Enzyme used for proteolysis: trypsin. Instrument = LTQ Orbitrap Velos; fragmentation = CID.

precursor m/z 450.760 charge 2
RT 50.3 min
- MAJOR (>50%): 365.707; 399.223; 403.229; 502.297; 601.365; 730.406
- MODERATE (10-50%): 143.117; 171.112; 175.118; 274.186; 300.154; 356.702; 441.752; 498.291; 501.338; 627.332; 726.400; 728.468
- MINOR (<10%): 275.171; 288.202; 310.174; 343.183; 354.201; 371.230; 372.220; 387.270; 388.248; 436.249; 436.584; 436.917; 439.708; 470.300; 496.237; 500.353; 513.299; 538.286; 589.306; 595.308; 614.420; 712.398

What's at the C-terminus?
Arginine (R)

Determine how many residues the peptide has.
8 residues long.

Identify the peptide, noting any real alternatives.
GIEVVEVR
Assignment confidence: very high

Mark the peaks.
a2	143.12
b2	171.11
y1	175.12
y2	274.19
b3	300.15
y6-H2O^2	356.70
y6^2	365.71
a4	371.23
b4	399.22
y3	403.23
parent-H2O^2	441.75
b5	498.29
y4	502.30
y5	601.37
b6	627.33
y6-H2O	712.40
b7	726.40
y6	730.41

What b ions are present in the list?
b2, b3, b4, b5, b6 and b7.

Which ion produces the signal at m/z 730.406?
mz=730.406; ion=y6; description=the last 6 residues (EVVEVR), charge 1+

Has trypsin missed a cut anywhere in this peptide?
None.